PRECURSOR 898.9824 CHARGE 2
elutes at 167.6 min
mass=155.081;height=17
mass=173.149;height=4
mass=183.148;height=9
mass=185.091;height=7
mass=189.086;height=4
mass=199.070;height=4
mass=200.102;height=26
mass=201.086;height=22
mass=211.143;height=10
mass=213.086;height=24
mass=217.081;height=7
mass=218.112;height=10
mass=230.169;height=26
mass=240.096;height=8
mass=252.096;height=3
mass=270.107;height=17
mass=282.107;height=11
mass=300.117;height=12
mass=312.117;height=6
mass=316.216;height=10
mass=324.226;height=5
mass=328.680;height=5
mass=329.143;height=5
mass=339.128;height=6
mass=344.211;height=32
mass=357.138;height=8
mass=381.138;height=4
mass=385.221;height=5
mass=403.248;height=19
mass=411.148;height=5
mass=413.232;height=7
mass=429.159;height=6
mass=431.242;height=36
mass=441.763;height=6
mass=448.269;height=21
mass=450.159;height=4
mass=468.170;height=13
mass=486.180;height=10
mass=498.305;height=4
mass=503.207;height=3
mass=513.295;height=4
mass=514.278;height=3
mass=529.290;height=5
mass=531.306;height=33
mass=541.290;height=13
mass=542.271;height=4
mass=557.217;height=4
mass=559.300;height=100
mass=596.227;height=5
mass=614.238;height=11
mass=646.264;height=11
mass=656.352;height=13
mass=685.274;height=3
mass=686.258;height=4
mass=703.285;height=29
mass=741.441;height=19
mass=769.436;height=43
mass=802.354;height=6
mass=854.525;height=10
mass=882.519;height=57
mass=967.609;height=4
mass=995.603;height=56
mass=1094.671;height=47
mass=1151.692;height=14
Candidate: (tmt)-NSQPLLLVGPDSEQA
Posterior probability: 0.99
PTMs: a TMT 6/10/11-plex tag on the N-terminus
Monoisotopic mass: 1795.9519 Da
Precursor mass error: -0.9 ppm
Explained intensity: 86%
Bond coverage: 10 of 14
Protein: Tripartite motif-containing protein 72 (Trim72, A0JPQ4)
Residues: 463-477
Organism: Rattus norvegicus
Neutral mass: 1795.950 Da
Stretches of unproven order: P10-E13, Q14-A15
Peak annotations: 218.112: y(2), 646.264: y(6), 703.285: y(7), 802.354: y(8), 344.211: b(1), 431.242: b(2), 559.300: b(3), 656.352: b(4), 769.436: b(5), 882.519: b(6), 995.603: b(7), 1094.671: b(8), 1151.692: b(9), 200.102: y(2)-H2O, 201.086: y(2)-NH3, 329.143: y(3)-H2O, 685.274: y(7)-H2O, 686.258: y(7)-NH3, 413.232: b(2)-H2O, 541.290: b(3)-H2O, 542.271: b(3)-NH3, 316.216: a(1), 403.248: a(2), 531.306: a(3), 741.441: a(5), 854.525: a(6), 967.609: a(7), 155.081: int GP, 183.148: int PL-CO, 185.091: int PD-CO, 189.086: int SE-CO, 199.070: int SE-H2O, 211.143: int PL, 213.086: int PD, 217.081: int SE, 270.107: int GPD, 282.107: int PDS-H2O, 300.117: int PDS, 324.226: int PLL, 357.138: int GPDS, 429.159: int PDSE, 557.217: int PDSEQ, 230.169: tag ion

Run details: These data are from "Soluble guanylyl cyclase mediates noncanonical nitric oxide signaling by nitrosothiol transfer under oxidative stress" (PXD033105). Organisms in this study: Mus musculus and Rattus norvegicus. Digestion was done with trypsin. Note that the instrument was Q Exactive HF.